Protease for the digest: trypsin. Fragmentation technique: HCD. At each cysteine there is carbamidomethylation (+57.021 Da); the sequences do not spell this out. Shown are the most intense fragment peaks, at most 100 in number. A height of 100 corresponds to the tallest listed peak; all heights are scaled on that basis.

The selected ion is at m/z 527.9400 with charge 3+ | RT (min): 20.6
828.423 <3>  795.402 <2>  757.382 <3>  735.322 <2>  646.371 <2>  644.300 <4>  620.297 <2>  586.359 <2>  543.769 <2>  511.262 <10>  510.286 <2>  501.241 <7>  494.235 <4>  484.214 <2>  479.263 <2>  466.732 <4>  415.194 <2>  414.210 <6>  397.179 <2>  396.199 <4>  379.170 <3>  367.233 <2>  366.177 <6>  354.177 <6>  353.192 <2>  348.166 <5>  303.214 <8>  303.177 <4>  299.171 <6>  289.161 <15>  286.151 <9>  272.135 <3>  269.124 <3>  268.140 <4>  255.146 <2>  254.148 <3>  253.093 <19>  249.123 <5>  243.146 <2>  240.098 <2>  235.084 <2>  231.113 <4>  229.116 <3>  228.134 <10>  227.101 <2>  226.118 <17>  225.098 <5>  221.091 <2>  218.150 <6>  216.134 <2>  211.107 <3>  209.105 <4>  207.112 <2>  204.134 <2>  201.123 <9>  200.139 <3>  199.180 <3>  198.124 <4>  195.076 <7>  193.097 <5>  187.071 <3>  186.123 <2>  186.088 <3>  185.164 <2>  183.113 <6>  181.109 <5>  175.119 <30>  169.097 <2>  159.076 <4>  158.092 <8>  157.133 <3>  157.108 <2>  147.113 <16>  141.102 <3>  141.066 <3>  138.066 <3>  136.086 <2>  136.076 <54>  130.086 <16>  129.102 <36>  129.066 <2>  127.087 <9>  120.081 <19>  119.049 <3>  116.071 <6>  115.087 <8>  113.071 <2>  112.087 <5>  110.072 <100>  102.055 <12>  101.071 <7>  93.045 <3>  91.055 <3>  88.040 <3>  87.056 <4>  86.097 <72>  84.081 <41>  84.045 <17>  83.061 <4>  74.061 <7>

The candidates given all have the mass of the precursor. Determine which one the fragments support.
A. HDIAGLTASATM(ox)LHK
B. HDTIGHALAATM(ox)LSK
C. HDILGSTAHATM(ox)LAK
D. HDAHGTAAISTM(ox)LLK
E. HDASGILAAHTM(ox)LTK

C fits best.

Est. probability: 99%
Annotated peaks: 74.061 y1 2+ | 84.081 imm(K-NH3) | 86.097 imm(L/I) | 88.040 imm(D) | 110.072 imm(H) | 129.102 y1-H2O | 130.086 y1-NH3 | 147.113 y1 | 200.139 y2-H2O | 201.123 y2-NH3 | 218.150 y2 | 225.098 a2 | 235.084 b2-H2O | 253.093 b2 | 348.166 b3-H2O | 366.177 b3 | 466.732 b9 2+ | 479.263 b4 | 543.769 b11-H2O 2+ | 586.359 y6-CH4SO | 795.402 b8